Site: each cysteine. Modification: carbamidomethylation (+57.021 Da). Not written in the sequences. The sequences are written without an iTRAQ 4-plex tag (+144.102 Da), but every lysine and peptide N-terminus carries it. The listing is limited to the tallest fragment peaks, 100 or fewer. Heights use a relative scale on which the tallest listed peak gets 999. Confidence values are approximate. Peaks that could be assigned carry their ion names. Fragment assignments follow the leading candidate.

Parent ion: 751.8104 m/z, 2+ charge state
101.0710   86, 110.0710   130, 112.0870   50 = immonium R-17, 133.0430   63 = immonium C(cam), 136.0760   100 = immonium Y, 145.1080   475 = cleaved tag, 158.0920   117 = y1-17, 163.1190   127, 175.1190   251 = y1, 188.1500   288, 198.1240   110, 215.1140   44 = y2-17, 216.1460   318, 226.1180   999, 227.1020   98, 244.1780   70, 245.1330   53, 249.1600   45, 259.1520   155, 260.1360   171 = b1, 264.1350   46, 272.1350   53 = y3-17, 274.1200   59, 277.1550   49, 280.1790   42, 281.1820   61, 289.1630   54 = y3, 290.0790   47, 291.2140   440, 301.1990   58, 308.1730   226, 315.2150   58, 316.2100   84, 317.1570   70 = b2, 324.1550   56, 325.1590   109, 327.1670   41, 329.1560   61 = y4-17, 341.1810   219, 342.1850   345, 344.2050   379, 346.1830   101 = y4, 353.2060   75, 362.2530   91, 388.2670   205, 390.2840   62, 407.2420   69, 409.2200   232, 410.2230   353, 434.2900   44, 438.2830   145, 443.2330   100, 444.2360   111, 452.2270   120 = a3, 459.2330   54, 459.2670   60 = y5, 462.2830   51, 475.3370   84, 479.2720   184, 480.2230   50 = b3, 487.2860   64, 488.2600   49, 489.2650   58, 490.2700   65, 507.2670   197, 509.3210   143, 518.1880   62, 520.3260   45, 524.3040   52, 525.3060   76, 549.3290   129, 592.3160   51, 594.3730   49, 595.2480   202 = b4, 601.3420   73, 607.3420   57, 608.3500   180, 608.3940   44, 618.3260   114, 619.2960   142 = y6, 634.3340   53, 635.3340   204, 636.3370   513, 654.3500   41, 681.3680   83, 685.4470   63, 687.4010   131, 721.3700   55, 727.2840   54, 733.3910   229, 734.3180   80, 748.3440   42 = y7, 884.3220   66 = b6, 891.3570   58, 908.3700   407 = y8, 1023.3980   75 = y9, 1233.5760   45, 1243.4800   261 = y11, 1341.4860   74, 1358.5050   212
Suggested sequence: N[+0.9840]GYDCECLGGGR
Chance of being right: 0.99
Chemical formula: C56[13C]3H91N18[15N]O23S2 | Monoisotopic mass: 1501.6048 Da | Precursor mass error: +1.0 ppm | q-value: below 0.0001 | Protein match: 14 kDa phosphohistidine phosphatase (Phpt1, Q9DAK9) | Residues: 66-77 | Organism: Mus musculus

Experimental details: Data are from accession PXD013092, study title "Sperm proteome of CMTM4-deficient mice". Species sampled: Mus musculus. Recorded for this sample: material: sperm; itraq mix: Cmtm4 knockout and wild type. The proteins underwent trypsin digestion. Data acquired on Q Exactive.